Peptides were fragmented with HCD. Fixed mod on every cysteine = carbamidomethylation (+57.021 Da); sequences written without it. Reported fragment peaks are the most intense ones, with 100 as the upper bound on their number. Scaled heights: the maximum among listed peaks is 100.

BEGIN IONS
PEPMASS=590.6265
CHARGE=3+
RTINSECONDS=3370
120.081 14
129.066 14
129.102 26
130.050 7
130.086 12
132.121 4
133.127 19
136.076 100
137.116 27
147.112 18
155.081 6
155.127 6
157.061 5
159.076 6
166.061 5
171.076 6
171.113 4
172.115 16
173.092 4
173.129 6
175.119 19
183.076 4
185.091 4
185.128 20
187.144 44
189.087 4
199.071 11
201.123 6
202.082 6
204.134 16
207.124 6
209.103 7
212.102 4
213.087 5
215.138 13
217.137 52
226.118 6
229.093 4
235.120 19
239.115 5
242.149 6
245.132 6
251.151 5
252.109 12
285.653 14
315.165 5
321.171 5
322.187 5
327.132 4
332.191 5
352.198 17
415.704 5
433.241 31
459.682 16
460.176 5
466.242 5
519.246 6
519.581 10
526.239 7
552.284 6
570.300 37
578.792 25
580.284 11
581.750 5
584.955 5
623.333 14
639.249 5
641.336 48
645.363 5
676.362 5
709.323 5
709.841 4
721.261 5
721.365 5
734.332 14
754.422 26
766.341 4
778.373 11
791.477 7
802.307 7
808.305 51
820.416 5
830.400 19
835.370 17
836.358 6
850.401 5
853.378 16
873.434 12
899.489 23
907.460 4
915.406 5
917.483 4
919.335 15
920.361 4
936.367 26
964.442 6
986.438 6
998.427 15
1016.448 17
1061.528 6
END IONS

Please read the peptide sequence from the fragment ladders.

Since the precursor at m/z 590.6265 has charge 3+, its neutral mass is 1768.858 Da.

Reading the y ions from the C-terminus, with water plus a proton (19.018) as the start:
y1 147.112: +128.094 = K
y2 204.134: +57.022 = G
y3 332.191: +128.057 = Q
y4 433.241: +101.050 = T
y5 570.300: +137.059 = H
y6 641.336: +71.036 = A
y7 754.422: +113.086 = L/I
y8 917.483: +163.061 = Y
y10 1061.528: +144.045 = possibly G + S
Last y ion to whole peptide (MH+): 708.34 = an unassigned stretch

Take a proton (1.007) as the start and read the b series from the N-terminus:
b2 215.138: +214.131 = possibly L/I + T
b3 352.198: +137.060 = H
b4 466.242: +114.044 = N
b5 580.284: +114.042 = N
b6 709.323: +129.039 = E
b7 766.341: +57.018 = G
b8 853.378: +87.037 = S
b9 1016.448: +163.070 = Y

Sequence with mass gaps: (214.131 Da)HNNEGSYLAHTQGK. Read L as L or I.

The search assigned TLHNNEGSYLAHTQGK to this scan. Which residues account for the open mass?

The gap of 214.131 is TL, calculated 214.132.
Whole peptide: calculated 1768.849 Da, measured 1768.858.

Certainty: secure
Fragment ions: {"129.10": "y1-H2O+", "130.09": "y1-NH3+", "136.08": "Imm-Y", "147.11": "y1+", "185.13": "internal LA", "187.14": "a2+", "204.13": "y2+", "209.10": "internal AH", "215.14": "b2+", "229.09": "internal NN", "239.12": "internal HT", "251.15": "internal LH", "252.11": "internal HN", "285.65": "y5++", "315.17": "y3-NH3+", "321.17": "y6++", "322.19": "internal LAH", "332.19": "y3+", "352.20": "b3+", "433.24": "y4+", "466.24": "b4+", "519.25": "y14+++", "519.58": "y14+++ isotope", "552.28": "y5-H2O+", "570.30": "y5+", "580.28": "b5+", "584.96": "prec-NH3+++", "623.33": "y6-H2O+", "641.34": "y6+", "709.32": "b6+", "709.84": "y13++", "754.42": "y7+", "766.34": "b7+", "778.37": "y14++", "835.37": "b8-H2O+", "836.36": "b8-NH3+", "853.38": "b8+", "917.48": "y8+", "998.43": "b9-H2O+", "1016.45": "b9+", "1061.53": "y10+"}